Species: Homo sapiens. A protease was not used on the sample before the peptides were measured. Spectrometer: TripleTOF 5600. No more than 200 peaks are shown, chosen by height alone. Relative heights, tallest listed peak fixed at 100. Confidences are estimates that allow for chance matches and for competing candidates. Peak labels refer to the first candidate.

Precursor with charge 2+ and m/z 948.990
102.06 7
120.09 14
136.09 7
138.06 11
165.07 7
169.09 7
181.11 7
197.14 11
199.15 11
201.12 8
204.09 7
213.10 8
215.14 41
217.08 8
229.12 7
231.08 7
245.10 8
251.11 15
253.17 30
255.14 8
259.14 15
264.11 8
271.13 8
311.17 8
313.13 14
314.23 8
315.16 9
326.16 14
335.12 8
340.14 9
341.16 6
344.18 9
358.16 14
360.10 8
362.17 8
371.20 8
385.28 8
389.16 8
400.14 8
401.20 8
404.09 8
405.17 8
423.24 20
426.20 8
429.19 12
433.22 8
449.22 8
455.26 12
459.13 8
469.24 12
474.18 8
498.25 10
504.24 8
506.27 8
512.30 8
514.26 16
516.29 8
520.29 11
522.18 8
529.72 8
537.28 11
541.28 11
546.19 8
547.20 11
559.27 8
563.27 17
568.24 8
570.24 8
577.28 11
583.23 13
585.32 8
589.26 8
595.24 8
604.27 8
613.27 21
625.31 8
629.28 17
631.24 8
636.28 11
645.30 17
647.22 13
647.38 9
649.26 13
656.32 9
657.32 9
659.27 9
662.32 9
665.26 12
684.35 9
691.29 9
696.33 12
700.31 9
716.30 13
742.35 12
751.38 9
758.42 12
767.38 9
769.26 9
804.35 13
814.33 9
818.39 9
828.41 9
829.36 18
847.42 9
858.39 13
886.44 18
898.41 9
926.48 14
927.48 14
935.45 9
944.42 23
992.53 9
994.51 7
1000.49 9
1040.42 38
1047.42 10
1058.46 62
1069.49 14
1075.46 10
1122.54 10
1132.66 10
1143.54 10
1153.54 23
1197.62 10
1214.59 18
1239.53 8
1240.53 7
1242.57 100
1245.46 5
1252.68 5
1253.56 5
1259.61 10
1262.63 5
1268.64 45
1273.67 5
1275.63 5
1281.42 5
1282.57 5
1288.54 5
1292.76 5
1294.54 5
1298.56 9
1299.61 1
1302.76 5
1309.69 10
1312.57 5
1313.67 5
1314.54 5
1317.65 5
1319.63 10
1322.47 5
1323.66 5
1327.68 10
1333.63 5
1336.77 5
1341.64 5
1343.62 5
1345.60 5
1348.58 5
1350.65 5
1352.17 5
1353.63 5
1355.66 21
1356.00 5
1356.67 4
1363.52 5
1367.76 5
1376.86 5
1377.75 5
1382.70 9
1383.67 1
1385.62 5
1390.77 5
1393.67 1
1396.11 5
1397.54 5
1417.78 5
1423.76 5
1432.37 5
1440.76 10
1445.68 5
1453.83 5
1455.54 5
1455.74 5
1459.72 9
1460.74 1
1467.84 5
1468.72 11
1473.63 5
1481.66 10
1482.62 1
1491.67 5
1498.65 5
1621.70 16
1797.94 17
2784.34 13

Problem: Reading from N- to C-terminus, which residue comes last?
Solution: Valine, symbol V.

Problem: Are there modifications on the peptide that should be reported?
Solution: Negative.

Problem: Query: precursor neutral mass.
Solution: 1895.965 Da [(m/z − 1.00728) × 2].

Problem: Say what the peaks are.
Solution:
215.14	y2
429.19	b4
585.32	b5
829.36	b7
944.42	b8
1058.46	b9
529.72	b9^2
1242.57	b11
1355.66	b12
1468.72	b13
696.33	b6-H2O
1040.42	b9-H2O
1153.54	b10-H2O
577.28	b10-H2O^2
613.27	b11-NH3^2
102.06	a1
401.20	a4
1214.59	a11
1440.76	a13
1356.67	b12 iso1

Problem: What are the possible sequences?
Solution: EADIREDDNIAIIDVPV - almost certain, 99%

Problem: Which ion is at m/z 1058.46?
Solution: m/z 1058.46 is assigned as b9, that is, the first 9 residues (EADIREDDN), charge 1+.